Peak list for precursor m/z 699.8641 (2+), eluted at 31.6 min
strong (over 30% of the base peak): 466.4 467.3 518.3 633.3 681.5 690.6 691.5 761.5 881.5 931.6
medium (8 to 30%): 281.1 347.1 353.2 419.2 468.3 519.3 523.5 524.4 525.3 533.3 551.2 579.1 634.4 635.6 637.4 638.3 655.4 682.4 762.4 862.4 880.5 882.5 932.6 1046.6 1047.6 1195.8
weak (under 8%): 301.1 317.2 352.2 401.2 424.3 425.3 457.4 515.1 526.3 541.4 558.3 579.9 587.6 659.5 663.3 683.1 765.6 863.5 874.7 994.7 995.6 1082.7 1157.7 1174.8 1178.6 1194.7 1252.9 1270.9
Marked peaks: [(518.3, "y5"), (633.3, "y6"), (761.5, "y7"), (874.7, "y8"), (931.6, "y9"), (466.4, "y9++"), (1046.6, "y10"), (1174.8, "y11"), (353.2, "b3"), (468.3, "b4"), (525.3, "b5"), (881.5, "b8"), (995.6, "b9"), (1195.8, "b11"), (1157.7, "y11-NH3"), (1270.9, "y12-NH3"), (635.6, "y12-H2O++"), (1178.6, "b11-NH3"), (690.6, "precursor-H2O++"), (519.3, "y5 isotope"), (526.3, "b5 isotope"), (634.4, "y6 isotope"), (762.4, "y7 isotope"), (882.5, "b8 isotope"), (932.6, "y9 isotope"), (1047.6, "y10 isotope")]
Assignment: (-17.03)-QLQDGLKDNSIGK
Assignment confidence: 0.99
Alternative assignments: n/a
Elemental formula: C59H99N17O22; Monoisotopic mass: 1397.7151 Da; Error: -1.0 ppm; Explained intensity: 58%; Bond coverage: 9 of 12; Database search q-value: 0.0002; Source protein: Precursor of the S-layer proteins (slpA, Q183M8); Taxon: Clostridioides difficile; Precursor neutral mass: 1397.714 Da; Order taken from the database: Q1-L2, S10-I11, G12-K13

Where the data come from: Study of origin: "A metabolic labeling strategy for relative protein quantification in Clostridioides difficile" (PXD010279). Derived from Clostridioides difficile 630. Sample details: strain: 630Δerm; material: cells; extract: cytosolic protein fraction; medium: brain heart infusion (BHI) complex medium; time: late exponential phase; internal standard: 15N-labelled cells grown on 15N-CDCM. Peptides were generated by digestion with trypsin. Which instrument and fragmentation? LTQ Orbitrap Velos and CID. Low-resolution MS/MS; allow 0.5 m/z on fragment masses.